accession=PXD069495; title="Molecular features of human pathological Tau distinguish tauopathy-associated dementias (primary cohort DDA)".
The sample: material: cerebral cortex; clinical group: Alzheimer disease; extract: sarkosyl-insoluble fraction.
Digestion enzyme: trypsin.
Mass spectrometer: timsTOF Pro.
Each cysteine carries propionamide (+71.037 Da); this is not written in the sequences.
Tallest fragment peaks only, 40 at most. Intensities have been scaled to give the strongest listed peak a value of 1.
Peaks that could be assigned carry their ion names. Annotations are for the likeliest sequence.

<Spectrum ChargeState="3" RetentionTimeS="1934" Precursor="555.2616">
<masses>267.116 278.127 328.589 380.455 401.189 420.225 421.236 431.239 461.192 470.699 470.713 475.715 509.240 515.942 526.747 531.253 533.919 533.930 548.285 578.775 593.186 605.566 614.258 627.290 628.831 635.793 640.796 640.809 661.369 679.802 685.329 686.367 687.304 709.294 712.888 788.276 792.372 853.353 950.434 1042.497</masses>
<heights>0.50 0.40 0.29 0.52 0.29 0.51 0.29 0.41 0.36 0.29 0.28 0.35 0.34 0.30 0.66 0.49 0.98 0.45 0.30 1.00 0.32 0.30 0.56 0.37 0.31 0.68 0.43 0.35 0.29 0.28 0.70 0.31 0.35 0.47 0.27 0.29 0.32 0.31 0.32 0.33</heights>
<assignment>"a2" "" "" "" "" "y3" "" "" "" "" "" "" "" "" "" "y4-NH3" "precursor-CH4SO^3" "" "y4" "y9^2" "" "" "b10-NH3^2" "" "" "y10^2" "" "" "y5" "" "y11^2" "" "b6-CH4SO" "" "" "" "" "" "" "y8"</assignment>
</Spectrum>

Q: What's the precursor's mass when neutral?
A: The expression (m/z − 1.00728) × 3 evaluates to 1662.763 Da.

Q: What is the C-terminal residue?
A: K (lysine).

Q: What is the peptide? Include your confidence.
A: M(+15.99)FVNNEHDLQVCK, firm

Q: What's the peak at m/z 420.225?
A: Assignment for m/z 420.225: y3, i.e. the last 3 residues (VCK), charge 1+.